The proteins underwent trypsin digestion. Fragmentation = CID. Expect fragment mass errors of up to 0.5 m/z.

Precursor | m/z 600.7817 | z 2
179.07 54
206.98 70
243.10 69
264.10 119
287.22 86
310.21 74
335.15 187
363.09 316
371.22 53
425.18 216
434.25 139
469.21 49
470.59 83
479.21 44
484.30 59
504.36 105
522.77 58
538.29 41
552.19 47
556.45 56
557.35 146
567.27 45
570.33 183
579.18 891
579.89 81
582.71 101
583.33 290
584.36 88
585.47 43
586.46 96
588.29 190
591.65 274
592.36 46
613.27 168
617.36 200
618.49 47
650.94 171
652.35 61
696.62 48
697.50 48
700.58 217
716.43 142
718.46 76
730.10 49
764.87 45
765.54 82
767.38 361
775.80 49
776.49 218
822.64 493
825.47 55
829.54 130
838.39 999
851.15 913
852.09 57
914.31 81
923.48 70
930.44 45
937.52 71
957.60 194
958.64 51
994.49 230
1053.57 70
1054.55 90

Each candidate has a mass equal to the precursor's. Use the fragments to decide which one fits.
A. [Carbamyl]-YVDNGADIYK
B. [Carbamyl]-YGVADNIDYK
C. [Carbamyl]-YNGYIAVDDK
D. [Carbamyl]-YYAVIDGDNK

Result: B, [Carbamyl]-YGVADNIDYK.

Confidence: probable
Matched peaks: 179.07 is a1; 206.98 is b1; 264.10 is b2; 310.21 is y2; 335.15 is a3; 363.09 is b3; 425.18 is y3; 434.25 is b4; 469.21 is y8(2+); 538.29 is y4; 591.65 is parent-18(2+); 652.35 is y5; 767.38 is y6; 776.49 is b7; 838.39 is y7; 937.52 is y8; 994.49 is y9; 1054.55 is b9